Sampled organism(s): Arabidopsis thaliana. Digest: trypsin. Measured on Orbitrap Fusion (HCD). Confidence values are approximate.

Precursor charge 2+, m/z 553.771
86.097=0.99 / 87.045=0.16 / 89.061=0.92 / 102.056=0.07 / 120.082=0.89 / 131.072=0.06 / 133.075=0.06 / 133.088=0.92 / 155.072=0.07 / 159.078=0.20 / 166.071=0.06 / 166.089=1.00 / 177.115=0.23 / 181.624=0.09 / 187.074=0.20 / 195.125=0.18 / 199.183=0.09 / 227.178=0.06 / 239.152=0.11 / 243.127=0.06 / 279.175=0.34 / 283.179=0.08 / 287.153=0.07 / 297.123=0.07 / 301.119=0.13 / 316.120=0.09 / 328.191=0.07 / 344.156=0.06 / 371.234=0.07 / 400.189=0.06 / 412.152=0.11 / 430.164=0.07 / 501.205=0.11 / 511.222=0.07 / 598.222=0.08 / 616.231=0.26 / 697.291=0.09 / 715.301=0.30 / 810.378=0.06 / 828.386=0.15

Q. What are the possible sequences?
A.
* DAEGQDVLLF, 0.99

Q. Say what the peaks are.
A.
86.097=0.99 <immonium L/I> / 87.045=0.16 <n/a> / 89.061=0.92 <n/a> / 102.056=0.07 <immonium E> / 120.082=0.89 <immonium F> / 131.072=0.06 <n/a> / 133.075=0.06 <n/a> / 133.088=0.92 <n/a> / 155.072=0.07 <n/a> / 159.078=0.20 <a2> / 166.071=0.06 <n/a> / 166.089=1.00 <y1> / 177.115=0.23 <n/a> / 181.624=0.09 <n/a> / 187.074=0.20 <b2> / 195.125=0.18 <n/a> / 199.183=0.09 <int(LL-CO)> / 227.178=0.06 <int(LL)> / 239.152=0.11 <n/a> / 243.127=0.06 <n/a> / 279.175=0.34 <y2> / 283.179=0.08 <n/a> / 287.153=0.07 <n/a> / 297.123=0.07 <n/a> / 301.119=0.13 <int(GQD)> / 316.120=0.09 <b3> / 328.191=0.07 <int(DVL)> / 344.156=0.06 <n/a> / 371.234=0.07 <n/a> / 400.189=0.06 <int(GQDV)> / 412.152=0.11 <n/a> / 430.164=0.07 <int(EGQD)> / 501.205=0.11 <b5> / 511.222=0.07 <n/a> / 598.222=0.08 <b6-H2O> / 616.231=0.26 <b6> / 697.291=0.09 <b7-H2O> / 715.301=0.30 <b7> / 810.378=0.06 <b8-H2O> / 828.386=0.15 <b8>

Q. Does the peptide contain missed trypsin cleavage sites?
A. No missed sites.

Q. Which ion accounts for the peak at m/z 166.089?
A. m/z 166.089, ion y1, the last residue (F), charge 1+.